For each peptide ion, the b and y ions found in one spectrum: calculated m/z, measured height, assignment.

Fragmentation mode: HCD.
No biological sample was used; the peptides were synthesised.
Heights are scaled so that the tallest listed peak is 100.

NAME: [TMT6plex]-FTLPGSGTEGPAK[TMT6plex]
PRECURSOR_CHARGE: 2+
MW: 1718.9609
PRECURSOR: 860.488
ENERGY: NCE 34
	376.276, 28 "y1"
	377.239, 38 "b1"
	447.313, 1 "y2"
	478.286, 83 "b2"
	544.366, 21 "y3"
	565.306, 21 "y10^2+"
	591.370, 100 "b3"
	601.387, 53 "y4"
	621.848, 3 "y11^2+"
	688.423, 2 "b4"
	730.430, 9 "y5"
	745.445, 5 "b5"
	831.477, 6 "y6"
	832.477, 7 "b6"
	888.499, 12 "y7"
	889.498, 7 "b7"
	975.531, 8 "y8"
	990.546, 4 "b8"
	1032.552, 9 "y9"
	1119.588, 10 "b9"
	1129.605, 95 "y10"
	1176.610, 4 "b10"
	1242.689, 7 "y11"
	1343.737, 8 "y12"
	1344.700, 5 "b12"

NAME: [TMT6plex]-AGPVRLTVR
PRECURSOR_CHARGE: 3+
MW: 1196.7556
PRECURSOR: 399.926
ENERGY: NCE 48
	175.119, 44 "y1"
	274.187, 6 "y2"
	301.207, 35 "b1"
	355.729, 7 "b5^2+"
	358.229, 100 "b2"
	375.235, 8 "y3"
	449.285, 2 "y8^2+"
	455.282, 3 "b3"
	488.319, 10 "y4"
	554.350, 5 "b4"
	823.535, 1 "b6"

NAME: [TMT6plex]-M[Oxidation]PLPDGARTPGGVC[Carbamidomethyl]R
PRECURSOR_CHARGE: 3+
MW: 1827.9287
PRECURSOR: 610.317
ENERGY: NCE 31
	175.119, 9 "y1"
	377.206, 12 "b1"
	515.764, 100 "y10^2+"
	587.342, 6 "b3"
	645.314, 9 "y6"
	726.872, 21 "y14^2+"
	746.361, 6 "y7"
	747.900, 3 "b13^2+"
	799.422, 21 "b5"
	827.916, 3 "b14^2+"

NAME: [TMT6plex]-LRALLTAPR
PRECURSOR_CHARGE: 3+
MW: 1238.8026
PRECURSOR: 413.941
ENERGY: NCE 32
	175.119, 29 "y1"
	222.632, 3 "y4^2+"
	250.181, 39 "b2^2+"
	272.172, 20 "y2"
	279.174, 2 "y5^2+"
	285.700, 8 "b3^2+"
	342.242, 9 "b4^2+"
	343.209, 23 "y3"
	343.254, 8 "b1"
	398.784, 12 "b5^2+"
	444.257, 100 "y4"
	449.308, 43 "b6^2+"
	484.826, 77 "b7^2+"
	557.341, 52 "y5"
	670.425, 15 "y6"
	683.477, 2 "b4"
	741.462, 15 "y7"
	796.561, 2 "b5"
	897.608, 5 "b6"
	968.645, 3 "b7"

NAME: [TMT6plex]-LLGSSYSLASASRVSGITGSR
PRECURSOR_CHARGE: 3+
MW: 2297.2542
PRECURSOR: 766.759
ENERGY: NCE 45
	175.119, 84 "y1"
	262.151, 9 "y2"
	319.172, 15 "y3"
	343.254, 100 "b1"
	420.220, 15 "y4"
	456.338, 39 "b2"
	510.283, 4 "y10^2+"
	513.360, 28 "b3"
	533.304, 6 "y5"
	590.326, 16 "y6"
	600.392, 41 "b4"
	677.358, 34 "y7"
	687.424, 73 "b5"
	724.894, 4 "y15^2+"
	776.426, 32 "y8"
	806.426, 6 "y16^2+"
	850.487, 30 "b6"
	893.458, 5 "y18^2+"
	921.969, 11 "y19^2+"
	937.519, 45 "b7"
	978.511, 11 "y20^2+"
	1050.603, 8 "b8"
	1121.640, 5 "b9"

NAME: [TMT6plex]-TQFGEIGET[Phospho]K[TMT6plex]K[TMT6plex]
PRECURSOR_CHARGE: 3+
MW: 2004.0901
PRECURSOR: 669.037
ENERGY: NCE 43
	331.218, 87 "b1"
	367.270, 68 "y2^2+"
	376.276, 100 "y1"
	459.276, 87 "b2"
	606.345, 28 "b3"
	607.352, 8 "y6^2+"
	663.366, 29 "b4"
	733.534, 10 "y2"
	792.409, 77 "b5"
	905.493, 20 "b6"
	962.514, 13 "b7"
	1091.557, 10 "b8"

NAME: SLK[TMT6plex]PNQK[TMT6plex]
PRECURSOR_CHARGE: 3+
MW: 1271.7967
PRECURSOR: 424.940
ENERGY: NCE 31
	201.123, 14 "b2"
	252.671, 3 "y2^2+"
	309.692, 8 "y3^2+"
	358.219, 75 "y4^2+"
	376.276, 67 "y1"
	504.334, 55 "y2"
	536.848, 29 "y5^2+"
	558.381, 100 "b3"
	618.377, 46 "y3"
	715.430, 40 "y4"

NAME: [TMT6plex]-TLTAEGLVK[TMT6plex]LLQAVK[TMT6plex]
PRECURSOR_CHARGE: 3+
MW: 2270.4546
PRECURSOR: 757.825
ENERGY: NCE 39
	331.218, 48 "b1"
	376.276, 89 "y1"
	444.302, 36 "b2"
	475.344, 40 "y2"
	545.350, 30 "b3"
	546.381, 57 "y3"
	616.387, 18 "b4"
	629.437, 30 "y7^2+"
	674.440, 58 "y4"
	678.971, 19 "y8^2+"
	686.434, 100 "b9^2+"
	735.513, 6 "y9^2+"
	742.976, 94 "b10^2+"
	745.429, 33 "b5"
	764.024, 40 "y10^2+"
	787.524, 51 "y5"
	799.518, 55 "b11^2+"
	802.451, 20 "b6"
	828.545, 15 "y11^2+"
	863.548, 47 "b12^2+"
	864.063, 49 "y12^2+"
	899.066, 39 "b13^2+"
	900.608, 29 "y6"
	914.587, 35 "y13^2+"
	915.535, 26 "b7"
	948.600, 19 "b14^2+"
	971.129, 27 "y14^2+"
	1014.603, 15 "b8"
	1257.866, 5 "y7"

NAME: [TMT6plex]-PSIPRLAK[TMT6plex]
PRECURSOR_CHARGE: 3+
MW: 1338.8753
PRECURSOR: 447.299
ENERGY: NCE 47
	327.223, 4 "b1"
	376.276, 49 "y1"
	390.750, 8 "b5^2+"
	407.279, 8 "y5^2+"
	414.255, 100 "b2"
	447.313, 51 "y2"
	463.821, 1 "y6^2+"
	507.337, 3 "y7^2+"
	527.339, 34 "b3"
	560.397, 24 "y3"
	813.551, 3 "y5"

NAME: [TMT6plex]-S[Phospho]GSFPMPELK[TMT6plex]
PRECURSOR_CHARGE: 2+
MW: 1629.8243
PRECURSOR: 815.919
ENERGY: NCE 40
	376.276, 83 "y1"
	397.169, 14 "b1"
	489.360, 46 "y2"
	541.222, 5 "b3"
	618.402, 7 "y3"
	688.290, 7 "b4"
	715.455, 100 "y4"
	916.384, 4 "b6"
	943.548, 47 "y6"
	1090.617, 4 "y7"
	1234.670, 3 "y9"